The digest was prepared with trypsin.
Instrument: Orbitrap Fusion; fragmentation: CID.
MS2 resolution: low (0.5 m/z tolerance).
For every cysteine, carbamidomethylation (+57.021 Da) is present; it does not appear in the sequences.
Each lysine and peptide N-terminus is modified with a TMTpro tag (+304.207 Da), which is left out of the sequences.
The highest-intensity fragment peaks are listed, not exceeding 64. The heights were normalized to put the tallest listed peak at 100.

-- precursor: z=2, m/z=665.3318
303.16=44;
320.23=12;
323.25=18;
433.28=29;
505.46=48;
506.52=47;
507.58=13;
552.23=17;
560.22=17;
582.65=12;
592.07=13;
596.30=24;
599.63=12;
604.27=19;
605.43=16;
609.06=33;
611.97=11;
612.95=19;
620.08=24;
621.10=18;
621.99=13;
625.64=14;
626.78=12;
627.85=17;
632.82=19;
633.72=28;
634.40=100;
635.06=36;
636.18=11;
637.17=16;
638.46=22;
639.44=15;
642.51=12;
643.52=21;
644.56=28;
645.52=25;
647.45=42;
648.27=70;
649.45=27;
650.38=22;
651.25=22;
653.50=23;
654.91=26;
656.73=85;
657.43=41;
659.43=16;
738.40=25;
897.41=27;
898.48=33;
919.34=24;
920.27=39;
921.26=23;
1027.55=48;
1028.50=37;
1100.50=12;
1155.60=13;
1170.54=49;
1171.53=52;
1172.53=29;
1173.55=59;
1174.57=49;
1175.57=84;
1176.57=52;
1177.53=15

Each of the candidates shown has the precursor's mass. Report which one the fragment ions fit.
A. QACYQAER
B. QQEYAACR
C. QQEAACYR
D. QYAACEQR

Candidate D, QYAACEQR.

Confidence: 95%
Fragment annotation: y2 at 303.16; b1 at 433.28; y4 at 592.07; b2 at 596.30; precursor-H2O++ at 656.73; b4 at 738.40; y7 at 897.41; b5 at 898.48; b6 at 1027.55; b6 isotope at 1028.50; b7 at 1155.60